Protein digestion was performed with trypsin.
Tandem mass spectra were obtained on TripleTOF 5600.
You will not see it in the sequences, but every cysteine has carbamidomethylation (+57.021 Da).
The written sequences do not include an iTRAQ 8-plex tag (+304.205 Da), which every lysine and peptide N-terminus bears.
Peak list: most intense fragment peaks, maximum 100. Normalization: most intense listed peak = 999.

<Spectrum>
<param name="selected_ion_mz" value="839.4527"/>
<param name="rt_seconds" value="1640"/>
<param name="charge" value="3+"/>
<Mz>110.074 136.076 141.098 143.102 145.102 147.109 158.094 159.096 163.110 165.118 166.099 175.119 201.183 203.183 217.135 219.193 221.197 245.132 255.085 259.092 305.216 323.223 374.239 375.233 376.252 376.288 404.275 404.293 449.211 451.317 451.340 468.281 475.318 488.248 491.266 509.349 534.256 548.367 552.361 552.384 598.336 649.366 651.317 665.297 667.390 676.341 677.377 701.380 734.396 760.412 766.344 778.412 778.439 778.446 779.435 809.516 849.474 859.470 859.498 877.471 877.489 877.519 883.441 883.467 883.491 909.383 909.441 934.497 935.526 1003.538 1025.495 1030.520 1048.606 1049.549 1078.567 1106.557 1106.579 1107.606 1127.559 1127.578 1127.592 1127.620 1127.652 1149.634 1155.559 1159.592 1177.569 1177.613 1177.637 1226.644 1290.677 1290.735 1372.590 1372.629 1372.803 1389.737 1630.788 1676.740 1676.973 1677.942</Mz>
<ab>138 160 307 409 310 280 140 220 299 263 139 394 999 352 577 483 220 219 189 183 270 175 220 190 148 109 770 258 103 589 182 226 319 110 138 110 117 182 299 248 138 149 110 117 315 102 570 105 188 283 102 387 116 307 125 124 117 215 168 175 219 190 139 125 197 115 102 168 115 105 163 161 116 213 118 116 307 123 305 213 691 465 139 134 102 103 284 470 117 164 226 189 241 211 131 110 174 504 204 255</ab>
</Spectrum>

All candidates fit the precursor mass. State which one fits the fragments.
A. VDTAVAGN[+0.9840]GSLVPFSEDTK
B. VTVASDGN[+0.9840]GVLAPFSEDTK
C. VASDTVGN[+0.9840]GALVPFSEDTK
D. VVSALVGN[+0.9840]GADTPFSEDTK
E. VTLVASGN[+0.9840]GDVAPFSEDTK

C (VASDTVGN[+0.9840]GALVPFSEDTK). Series b and y, matched ions: 11 for A, 13 for B, 19 for C, 8 for D and 8 for E.

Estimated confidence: 0.99
Ion assignments: b1 at 404.275, y7 at 1127.592, y1 at 451.317, b4 at 677.377, b10 at 1177.613, b5 at 778.412, b2 at 475.318, y3 at 667.390, y2 at 552.361, b5-H2O at 760.412, b11 at 1290.677, b6 at 877.489, b6-H2O at 859.470, b8 at 1049.549, y11(2+) at 734.396, b7 at 934.497, y8 at 1226.644, y6 at 1030.520, y3-H2O at 649.366, y5 at 883.467, a9 at 1078.567, b9 at 1106.557, b12 at 1389.737, a1 at 376.288, b10-H2O at 1159.592